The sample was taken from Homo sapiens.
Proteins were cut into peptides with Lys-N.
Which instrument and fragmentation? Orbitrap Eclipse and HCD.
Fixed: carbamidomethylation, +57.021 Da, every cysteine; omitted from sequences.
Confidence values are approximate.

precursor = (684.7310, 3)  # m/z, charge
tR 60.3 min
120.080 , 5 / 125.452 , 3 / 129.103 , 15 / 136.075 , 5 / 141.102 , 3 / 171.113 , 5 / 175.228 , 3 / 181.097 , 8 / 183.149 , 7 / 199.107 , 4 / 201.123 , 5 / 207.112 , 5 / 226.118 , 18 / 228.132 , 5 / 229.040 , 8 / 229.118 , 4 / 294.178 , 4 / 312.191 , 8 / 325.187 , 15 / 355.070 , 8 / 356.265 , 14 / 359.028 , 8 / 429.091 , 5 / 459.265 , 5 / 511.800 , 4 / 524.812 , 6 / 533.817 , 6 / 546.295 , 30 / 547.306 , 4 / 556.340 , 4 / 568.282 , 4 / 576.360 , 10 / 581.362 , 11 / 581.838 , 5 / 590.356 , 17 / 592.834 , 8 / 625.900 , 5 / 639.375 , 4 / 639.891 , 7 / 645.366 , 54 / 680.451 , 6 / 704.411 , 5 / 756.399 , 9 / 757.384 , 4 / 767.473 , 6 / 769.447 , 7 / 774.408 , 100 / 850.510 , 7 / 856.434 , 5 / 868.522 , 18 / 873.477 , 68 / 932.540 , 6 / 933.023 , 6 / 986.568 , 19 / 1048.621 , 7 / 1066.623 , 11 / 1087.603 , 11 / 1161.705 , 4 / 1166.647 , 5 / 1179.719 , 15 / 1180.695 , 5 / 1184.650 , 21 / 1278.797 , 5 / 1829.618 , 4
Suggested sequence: KKVPQVSTPTLVEVSRNLG
How sure: high
Intensity explained: 81%
Bond coverage: 13 of 18
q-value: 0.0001
From protein: Albumin (ALB, P02768)
Position in protein: 437-455
Protein's organism: Homo sapiens
Order not shown by the fragments: P4-V6, R16-N17, L18-G19
Ions assigned:
120.080 , 5 unassigned / 125.452 , 3 unassigned / 129.103 , 15 b2++ / 136.075 , 5 unassigned / 141.102 , 3 unassigned / 171.113 , 5 y2-H2O+ / 175.228 , 3 unassigned / 181.097 , 8 internal-TP-H2O / 183.149 , 7 unassigned / 199.107 , 4 internal-TP / 201.123 , 5 internal-VE-CO / 207.112 , 5 unassigned / 226.118 , 18 internal-PQ / 228.132 , 5 internal-QV / 229.040 , 8 unassigned / 229.118 , 4 internal-VE / 294.178 , 4 internal-PTL-H2O / 312.191 , 8 internal-PTL / 325.187 , 15 internal-VPQ / 355.070 , 8 unassigned / 356.265 , 14 b3+ / 359.028 , 8 unassigned / 429.091 , 5 unassigned / 459.265 , 5 y4+ / 511.800 , 4 unassigned / 524.812 , 6 b10-H2O++ / 533.817 , 6 b10++ / 546.295 , 30 y5+ / 547.306 , 4 unassigned / 556.340 , 4 unassigned / 568.282 , 4 unassigned / 576.360 , 10 unassigned / 581.362 , 11 unassigned / 581.838 , 5 b11-NH3++ / 590.356 , 17 b11++ / 592.834 , 8 y11++ / 625.900 , 5 unassigned / 639.375 , 4 unassigned / 639.891 , 7 b12++ / 645.366 , 54 y6+ / 680.451 , 6 b6+ / 704.411 , 5 b13++ / 756.399 , 9 y7-H2O+ / 757.384 , 4 y7-NH3+ / 767.473 , 6 b7+ / 769.447 , 7 unassigned / 774.408 , 100 y7+ / 850.510 , 7 b8-H2O+ / 856.434 , 5 unassigned / 868.522 , 18 b8+ / 873.477 , 68 y8+ / 932.540 , 6 b17++ / 933.023 , 6 unassigned / 986.568 , 19 y9+ / 1048.621 , 7 b10-H2O+ / 1066.623 , 11 b10+ / 1087.603 , 11 y10+ / 1161.705 , 4 b11-H2O+ / 1166.647 , 5 y11-H2O+ / 1179.719 , 15 b11+ / 1180.695 , 5 unassigned / 1184.650 , 21 y11+ / 1278.797 , 5 unassigned / 1829.618 , 4 unassigned